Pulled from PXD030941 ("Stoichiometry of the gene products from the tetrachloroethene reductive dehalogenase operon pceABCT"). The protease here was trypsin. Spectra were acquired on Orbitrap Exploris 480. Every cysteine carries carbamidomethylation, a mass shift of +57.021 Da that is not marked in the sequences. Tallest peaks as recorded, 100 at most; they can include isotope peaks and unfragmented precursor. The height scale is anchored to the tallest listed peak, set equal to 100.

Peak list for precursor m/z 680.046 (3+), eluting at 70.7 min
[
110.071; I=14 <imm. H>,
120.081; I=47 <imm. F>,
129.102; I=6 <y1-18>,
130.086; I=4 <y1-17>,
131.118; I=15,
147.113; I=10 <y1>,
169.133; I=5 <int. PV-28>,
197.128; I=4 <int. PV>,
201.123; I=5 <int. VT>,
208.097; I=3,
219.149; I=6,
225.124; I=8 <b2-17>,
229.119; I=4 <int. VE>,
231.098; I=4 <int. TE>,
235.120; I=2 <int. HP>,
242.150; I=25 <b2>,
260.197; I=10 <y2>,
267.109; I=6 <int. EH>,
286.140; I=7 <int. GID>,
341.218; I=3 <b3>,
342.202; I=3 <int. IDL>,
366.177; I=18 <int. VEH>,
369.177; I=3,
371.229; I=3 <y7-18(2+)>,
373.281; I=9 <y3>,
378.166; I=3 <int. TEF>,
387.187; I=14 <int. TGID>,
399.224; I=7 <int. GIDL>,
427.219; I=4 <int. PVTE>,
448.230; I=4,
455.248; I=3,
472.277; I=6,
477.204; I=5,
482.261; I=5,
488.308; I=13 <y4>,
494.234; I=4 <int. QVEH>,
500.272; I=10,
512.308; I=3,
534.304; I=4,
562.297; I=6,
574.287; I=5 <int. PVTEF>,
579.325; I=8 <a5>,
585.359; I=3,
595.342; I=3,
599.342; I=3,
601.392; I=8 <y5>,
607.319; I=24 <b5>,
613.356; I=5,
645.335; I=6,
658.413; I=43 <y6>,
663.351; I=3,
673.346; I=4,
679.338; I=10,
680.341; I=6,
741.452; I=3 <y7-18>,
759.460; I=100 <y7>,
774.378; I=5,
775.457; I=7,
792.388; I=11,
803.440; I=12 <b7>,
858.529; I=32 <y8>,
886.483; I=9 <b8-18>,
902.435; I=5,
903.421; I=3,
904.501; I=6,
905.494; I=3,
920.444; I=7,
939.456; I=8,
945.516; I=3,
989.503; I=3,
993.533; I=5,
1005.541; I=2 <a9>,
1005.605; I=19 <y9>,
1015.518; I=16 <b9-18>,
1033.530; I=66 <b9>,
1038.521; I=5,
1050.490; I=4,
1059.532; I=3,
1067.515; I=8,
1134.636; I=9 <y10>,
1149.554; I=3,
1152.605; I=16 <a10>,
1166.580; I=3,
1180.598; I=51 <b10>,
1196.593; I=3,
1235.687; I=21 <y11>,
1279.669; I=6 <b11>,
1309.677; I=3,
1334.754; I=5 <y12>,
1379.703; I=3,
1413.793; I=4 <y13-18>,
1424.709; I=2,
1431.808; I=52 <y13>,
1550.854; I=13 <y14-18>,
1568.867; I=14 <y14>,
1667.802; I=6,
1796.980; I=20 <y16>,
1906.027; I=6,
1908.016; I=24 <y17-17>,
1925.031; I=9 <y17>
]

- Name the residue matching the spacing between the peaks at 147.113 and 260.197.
  Delta = 113.084; match: leucine or isoleucine (L/I) (residue mass 113.084).

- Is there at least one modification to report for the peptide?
  None to report.

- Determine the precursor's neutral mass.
  The neutral mass is 2037.116 Da, from (m/z − 1.00728) × 3.

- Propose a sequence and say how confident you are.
  IQVEHPVTEFVTGIDLLK
Assignment confidence: confident, 99%